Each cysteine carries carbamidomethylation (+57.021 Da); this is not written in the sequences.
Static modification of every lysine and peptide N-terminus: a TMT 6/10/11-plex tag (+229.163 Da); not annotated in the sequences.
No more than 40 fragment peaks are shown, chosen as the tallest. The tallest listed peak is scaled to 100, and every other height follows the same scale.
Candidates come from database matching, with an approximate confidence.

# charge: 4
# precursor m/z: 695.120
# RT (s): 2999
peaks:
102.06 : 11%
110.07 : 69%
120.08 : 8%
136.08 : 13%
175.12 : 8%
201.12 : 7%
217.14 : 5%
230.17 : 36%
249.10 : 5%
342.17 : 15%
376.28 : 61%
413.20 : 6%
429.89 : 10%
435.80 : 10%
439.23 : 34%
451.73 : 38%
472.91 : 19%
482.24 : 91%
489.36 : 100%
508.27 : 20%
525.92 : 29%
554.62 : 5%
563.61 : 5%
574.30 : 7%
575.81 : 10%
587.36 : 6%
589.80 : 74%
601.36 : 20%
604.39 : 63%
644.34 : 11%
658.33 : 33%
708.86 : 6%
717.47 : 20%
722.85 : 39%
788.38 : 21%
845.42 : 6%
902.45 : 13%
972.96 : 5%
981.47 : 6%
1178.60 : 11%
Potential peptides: {"TREGNDLYHEMIESGVIN[Deamidated]LK": "very high"}
Mods: deamidation on N18 | Calculated mass: 2776.4471 Da | Matched intensity: 83% | Backbone bonds with an ion: 12 of 19 | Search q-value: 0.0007 | Protein: ATP synthase F(1) complex catalytic subunit beta, mitochondrial (Atp5f1b, P56480) | Taxon: Mus musculus | Neutral mass: 2776.451 Da | Order taken from the database: T1-D6, E13-G15
Explained peaks:
* 102.06 = imm. E
* 110.07 = imm. H
* 136.08 = imm. Y
* 230.17 = whole tag
* 376.28 = y1
* 439.23 = b9+++
* 451.73 = b6++
* 482.24 = b10+++
* 489.36 = y2
* 508.27 = b7++
* 525.92 = b11+++
* 563.61 = b12+++
* 587.36 = y3-NH3
* 589.80 = b8++
* 604.39 = y3
* 658.33 = b9++
* 717.47 = y4
* 722.85 = b10++
* 788.38 = b11++
* 902.45 = b6
* 981.47 = b15++
* 1178.60 = b8

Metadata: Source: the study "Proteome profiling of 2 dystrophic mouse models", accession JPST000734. Source species: Mus musculus. Conditions of this sample: strain: C57BL/6 background; material: tibialis anterior muscle; health: mixed: healthy and Duchenne muscular dystrophy models; multiplexed genotypes: wild type, mdx, mdx52 (3 mice each); fraction: IEF fraction 43. Proteins were subjected to digestion with trypsin. Acquired on Q Exactive with HCD.